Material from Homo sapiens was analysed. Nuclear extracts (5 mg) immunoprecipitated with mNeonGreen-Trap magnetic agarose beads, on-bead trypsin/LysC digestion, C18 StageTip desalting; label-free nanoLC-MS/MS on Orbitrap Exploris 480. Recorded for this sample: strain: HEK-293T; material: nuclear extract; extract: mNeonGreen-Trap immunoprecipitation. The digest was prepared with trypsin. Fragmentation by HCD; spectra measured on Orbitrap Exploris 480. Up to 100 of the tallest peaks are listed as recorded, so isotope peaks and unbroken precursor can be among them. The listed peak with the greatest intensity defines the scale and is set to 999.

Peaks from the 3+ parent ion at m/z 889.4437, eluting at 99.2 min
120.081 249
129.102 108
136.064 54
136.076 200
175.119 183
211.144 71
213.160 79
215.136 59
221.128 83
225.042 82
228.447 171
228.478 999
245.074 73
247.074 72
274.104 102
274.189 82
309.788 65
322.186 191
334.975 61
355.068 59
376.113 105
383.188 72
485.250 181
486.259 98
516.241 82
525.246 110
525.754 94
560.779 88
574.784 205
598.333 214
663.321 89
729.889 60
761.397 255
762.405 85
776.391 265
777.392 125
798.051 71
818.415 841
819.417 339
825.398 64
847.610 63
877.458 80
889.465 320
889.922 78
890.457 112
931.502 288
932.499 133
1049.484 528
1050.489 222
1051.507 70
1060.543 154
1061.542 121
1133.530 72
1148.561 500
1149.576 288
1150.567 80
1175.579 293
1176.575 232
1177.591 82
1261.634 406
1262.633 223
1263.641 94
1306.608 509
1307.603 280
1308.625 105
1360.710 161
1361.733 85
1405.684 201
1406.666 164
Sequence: KGDQAYLTGDVLVMDELGYLYFR
Probability correct: 0.99
Chemical formula: C122H184N28O37S
Cleavages seen: 15 of 22
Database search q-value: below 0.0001
Organism: Homo sapiens
Measured neutral mass: 2665.309 Da
Residues the ladder does not order: K1-Y6, T8-D10
Assigned peaks: 175.119 y1, 322.186 y2, 485.250 y3, 598.333 y4, 761.397 y5, 818.415 y6, 931.502 y7, 1060.543 y8, 1175.579 y9, 1306.608 y10, 1405.684 y11, 663.321 b6, 776.391 b7, 1049.484 b10, 525.246 b10²⁺, 1148.561 b11, 574.784 b11²⁺, 1261.634 b12, 1360.710 b13, 516.241 b10-H2O²⁺, 213.160 internal VL, 245.074 internal DE, 247.074 internal MD, 274.104 internal TGD, 376.113 internal MDE, 120.081 immonium F, 136.076 immonium Y, 762.405 y5 isotope, 777.392 b7 isotope, 819.417 y6 isotope, 932.499 y7 isotope, 1050.489 b10 isotope, 1061.542 y8 isotope, 1176.575 y9 isotope, 1262.633 b12 isotope, 1263.641 b12 2nd isotope, 1307.603 y10 isotope